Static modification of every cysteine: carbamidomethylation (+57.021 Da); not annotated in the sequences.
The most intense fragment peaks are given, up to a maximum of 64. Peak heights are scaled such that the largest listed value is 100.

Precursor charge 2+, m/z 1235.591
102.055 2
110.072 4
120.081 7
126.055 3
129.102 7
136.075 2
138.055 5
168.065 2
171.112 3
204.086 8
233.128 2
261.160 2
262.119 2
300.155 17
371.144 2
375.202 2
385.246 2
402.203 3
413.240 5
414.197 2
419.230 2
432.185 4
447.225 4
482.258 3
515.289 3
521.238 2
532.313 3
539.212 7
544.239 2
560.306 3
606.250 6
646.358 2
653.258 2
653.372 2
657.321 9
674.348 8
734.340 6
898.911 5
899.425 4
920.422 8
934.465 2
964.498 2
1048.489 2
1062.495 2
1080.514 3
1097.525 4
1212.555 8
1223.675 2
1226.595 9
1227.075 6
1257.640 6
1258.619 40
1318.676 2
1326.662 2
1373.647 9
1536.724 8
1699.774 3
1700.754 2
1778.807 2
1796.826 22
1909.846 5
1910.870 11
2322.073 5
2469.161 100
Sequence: LGELFNPYYDPLQWKSSHFE (99%)
PTMs: none; Chemical formula: C118H160N26O33; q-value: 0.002; Source protein: Secretogranin-1 (CHGB, P05060); Location: 518-537; Taxon: Homo sapiens; Measured neutral mass: 2469.167 Da; Order taken from the database: L1-G2, P11-L12, H18-E20
Peak annotations: Imm-E at 102.06; Imm-H at 110.07; Imm-F at 120.08; Imm-Y at 136.08; b2 at 171.11; int LF at 261.16; int FN at 262.12; b3 at 300.16; int LFN at 375.20; a4 at 385.25; b4 at 413.24; y3 at 432.19; int GELF at 447.23; a5 at 532.31; int PYYD at 539.21; b5 at 560.31; y5 at 606.25; a6 at 646.36; int PLQWK at 653.37; b6-17 at 657.32; b6 at 674.35; y6 at 734.34; y14(2+) at 898.91; y7 at 920.42; b8 at 934.47; y8 at 1048.49; b9-17 at 1080.51; b9 at 1097.53; b10 at 1212.56; parent-18(2+) at 1226.60; parent-17(2+) at 1227.08; y10 at 1258.62; y11 at 1373.65; y12 at 1536.72; y13 at 1699.77; y14-18 at 1778.81; y14 at 1796.83; y15 at 1910.87

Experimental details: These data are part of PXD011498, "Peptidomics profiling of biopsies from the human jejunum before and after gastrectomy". Organism of origin: Homo sapiens. Conditions of this sample: material: jejunum biopsy tissue; extract: peptides, guanidine HCl homogenate, acetonitrile precipitation, HLB solid phase extraction, reduced and alkylated. Data were acquired on peptides that had not been treated with a protease. Acquired on Q Exactive.